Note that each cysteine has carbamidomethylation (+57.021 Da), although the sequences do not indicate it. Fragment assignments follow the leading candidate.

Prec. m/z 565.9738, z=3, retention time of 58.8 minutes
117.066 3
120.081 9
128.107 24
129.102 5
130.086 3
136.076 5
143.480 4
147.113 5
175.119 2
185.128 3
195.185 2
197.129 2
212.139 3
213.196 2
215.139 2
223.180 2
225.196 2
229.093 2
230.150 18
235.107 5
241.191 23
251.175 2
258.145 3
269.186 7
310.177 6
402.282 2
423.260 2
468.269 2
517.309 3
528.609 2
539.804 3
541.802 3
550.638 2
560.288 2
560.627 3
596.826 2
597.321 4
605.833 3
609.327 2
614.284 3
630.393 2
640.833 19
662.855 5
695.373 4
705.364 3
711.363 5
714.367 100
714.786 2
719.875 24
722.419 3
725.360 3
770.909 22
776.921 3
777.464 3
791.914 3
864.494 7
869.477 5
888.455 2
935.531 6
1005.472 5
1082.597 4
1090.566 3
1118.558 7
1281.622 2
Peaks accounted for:
y12++	714.367
a1+	128.107
a2+	241.191
y13++	770.909
y11++	640.833
immonium F	120.081
b2+	269.186
y2+	310.177
y1-H2O+	129.102
FS internal	235.107
immonium Y	136.076
y1+	147.113
y10++	597.321
y6+	695.373
y1-NH3+	130.086
y9++	539.804
ISG internal	258.145
y12-H2O++	705.364
b2-H2O+	251.175
b7+	888.455
y3+	423.260
Proposed peptide: (ac)-ILFSDRNISGQIYK
Certainty: 0.85
Alternative assignments: something else (confidence 0.15)
Mods: acetylation on the N-terminus | Chemical formula: C77H122N20O23 | Theoretical neutral mass: 1694.8992 Da | Precursor error: +0.2 ppm | Matched intensity: 61% | Bond coverage: 10 of 13 | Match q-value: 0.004 | Species: Caenorhabditis elegans

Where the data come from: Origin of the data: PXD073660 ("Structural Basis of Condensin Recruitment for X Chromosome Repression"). This one is from Caenorhabditis elegans. Sample details: treatment: BS3 cross-linking; dose: 0.5 mM BS3; extract: in-gel trypsin digest of cross-linked bands. Digestion protease: trypsin. Spectra from Orbitrap Ascend.